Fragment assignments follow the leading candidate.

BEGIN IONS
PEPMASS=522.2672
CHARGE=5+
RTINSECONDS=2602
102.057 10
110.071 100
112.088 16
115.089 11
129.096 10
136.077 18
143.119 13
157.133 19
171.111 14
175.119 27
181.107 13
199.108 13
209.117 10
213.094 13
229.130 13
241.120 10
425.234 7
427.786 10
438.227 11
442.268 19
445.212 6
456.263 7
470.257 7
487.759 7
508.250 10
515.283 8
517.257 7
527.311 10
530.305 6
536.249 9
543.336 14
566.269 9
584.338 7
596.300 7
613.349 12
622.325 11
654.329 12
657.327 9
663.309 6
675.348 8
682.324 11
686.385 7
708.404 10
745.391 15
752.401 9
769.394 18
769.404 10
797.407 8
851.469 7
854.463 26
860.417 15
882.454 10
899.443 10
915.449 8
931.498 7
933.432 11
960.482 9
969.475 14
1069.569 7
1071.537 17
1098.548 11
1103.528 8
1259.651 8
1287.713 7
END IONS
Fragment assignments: 175.119 is y1, 960.482 is y9, 1259.651 is y12, 882.454 is b8, 1098.548 is b10, 1103.528 is b21++, 1071.537 is y10-H2O, 110.071 is imm. H, 112.088 is imm. R-NH3
Possible sequences:
1. ITDTRPTPESLHAVEEETAAGARR | fairly high, 90%
PTMs: none
Chemical formula: C108H179N35O40
Explained intensity: 26%
Backbone bonds with an ion: 6 of 23
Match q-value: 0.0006
Measured neutral mass: 2606.300 Da
Residues whose order the peaks leave open: I1-P8, E9-S10, L11-H12, A13-E15, E16-G21, A22-R23

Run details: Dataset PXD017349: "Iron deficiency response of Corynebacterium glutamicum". The sample is from Corynebacterium glutamicum ATCC 13032. Sample conditions: strain: ATCC 13032; genotype: wild type; material: cells; medium: glucose minimal medium; time: late exponential phase; treatment: regular iron; dose: 36 µM iron. Protein digestion was performed with trypsin. Acquisition was done on TripleTOF 6600.